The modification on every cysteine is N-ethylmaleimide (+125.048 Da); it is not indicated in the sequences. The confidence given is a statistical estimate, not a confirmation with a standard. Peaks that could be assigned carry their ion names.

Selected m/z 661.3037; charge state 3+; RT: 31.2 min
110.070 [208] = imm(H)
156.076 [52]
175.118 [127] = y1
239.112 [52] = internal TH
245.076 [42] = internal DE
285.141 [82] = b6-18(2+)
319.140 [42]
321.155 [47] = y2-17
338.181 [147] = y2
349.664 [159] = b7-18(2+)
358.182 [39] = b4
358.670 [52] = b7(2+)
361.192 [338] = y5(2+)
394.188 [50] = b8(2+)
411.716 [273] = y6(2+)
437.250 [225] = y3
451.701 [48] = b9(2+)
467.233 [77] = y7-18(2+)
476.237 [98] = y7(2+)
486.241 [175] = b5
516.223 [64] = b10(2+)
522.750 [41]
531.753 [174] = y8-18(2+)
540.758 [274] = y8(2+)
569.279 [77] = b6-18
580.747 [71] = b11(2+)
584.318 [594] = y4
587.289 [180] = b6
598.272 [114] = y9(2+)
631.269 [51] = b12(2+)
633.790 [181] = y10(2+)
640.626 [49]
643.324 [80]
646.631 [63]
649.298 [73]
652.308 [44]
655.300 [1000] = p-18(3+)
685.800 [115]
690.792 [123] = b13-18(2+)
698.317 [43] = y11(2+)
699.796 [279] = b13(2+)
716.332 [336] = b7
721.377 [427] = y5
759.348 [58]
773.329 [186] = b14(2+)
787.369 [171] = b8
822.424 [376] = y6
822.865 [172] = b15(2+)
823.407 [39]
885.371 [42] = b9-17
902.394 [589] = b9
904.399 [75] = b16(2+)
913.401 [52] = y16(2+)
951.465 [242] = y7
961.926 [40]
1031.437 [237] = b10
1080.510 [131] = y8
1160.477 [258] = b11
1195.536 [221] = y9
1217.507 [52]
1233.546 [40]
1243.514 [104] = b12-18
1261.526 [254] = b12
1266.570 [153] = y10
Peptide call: RSGGQTEADEETHFVYR [secure]
Modified residues: none
Formula: C83H124N26O31
Calculated mass: 1980.8926 Da
Matched intensity: 92%
Bonds covered: 14 of 16
Organism: Rhodotorula toruloides

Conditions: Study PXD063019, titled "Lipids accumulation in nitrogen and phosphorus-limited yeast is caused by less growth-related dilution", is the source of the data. The study covers Yarrowia lipolytica and Rhodotorula toruloides. Experimental condition: strain: IFO0880; material: cells; method: label-free data-dependent acquisition, Orbitrap Fusion Lumos. Digestion of the proteins employed trypsin. Method used for fragmentation: HCD.